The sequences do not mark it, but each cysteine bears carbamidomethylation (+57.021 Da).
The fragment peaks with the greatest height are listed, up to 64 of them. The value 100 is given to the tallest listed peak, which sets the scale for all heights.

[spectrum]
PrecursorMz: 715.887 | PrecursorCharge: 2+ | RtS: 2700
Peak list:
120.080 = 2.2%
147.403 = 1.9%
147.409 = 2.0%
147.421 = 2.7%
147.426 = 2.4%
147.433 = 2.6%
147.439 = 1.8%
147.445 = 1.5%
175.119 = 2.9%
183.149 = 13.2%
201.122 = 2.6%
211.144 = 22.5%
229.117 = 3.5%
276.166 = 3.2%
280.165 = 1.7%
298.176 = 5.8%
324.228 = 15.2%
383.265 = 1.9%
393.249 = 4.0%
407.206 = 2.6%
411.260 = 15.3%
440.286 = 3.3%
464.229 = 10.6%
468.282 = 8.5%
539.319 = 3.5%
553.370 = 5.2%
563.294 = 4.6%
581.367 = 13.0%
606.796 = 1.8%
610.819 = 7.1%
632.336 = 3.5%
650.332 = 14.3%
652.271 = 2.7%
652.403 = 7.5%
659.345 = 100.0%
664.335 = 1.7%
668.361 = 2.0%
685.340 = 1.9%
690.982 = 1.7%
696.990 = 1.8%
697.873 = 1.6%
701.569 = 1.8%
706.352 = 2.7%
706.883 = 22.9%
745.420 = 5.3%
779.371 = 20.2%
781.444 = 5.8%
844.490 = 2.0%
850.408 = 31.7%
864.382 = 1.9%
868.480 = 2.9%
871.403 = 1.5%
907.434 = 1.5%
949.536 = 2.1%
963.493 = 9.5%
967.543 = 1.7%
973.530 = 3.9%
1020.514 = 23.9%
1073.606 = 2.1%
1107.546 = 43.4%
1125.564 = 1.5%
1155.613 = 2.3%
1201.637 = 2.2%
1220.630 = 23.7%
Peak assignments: y1 = 175.119, y2 = 276.166, y3 = 407.206, y4 = 464.229, y5 = 563.294, y6 = 650.332, y7 = 779.371, y8 = 850.408, y9 = 963.493, y10 = 1020.514, y11 = 1107.546, y12 = 1220.630, y12(2+) = 610.819, y13(2+) = 659.345, b2 = 211.144, b3 = 324.228, b4 = 411.260, b5 = 468.282, b6 = 581.367, b7 = 652.403, b8 = 781.444, b9 = 868.480, b10 = 967.543, b12 = 1155.613, b4-18 = 393.249, b10-18 = 949.536, a2 = 183.149, a4 = 383.265, a5 = 440.286, a6 = 553.370, p-18(2+) = 706.883, internal LS = 201.122, internal PLS-18 = 280.165, internal PLS = 298.176, internal PLSGLA = 539.319
Putative peptide: LPLSGLAESVGMTR - secure
Mods: none | Monoisotopic mass: 1429.7599 Da | Explained intensity: 87% | Measured neutral mass: 1429.759 Da

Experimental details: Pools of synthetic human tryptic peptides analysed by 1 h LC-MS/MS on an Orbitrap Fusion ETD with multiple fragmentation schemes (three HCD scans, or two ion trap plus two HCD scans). Dissociation method: HCD. Material: synthetic peptides.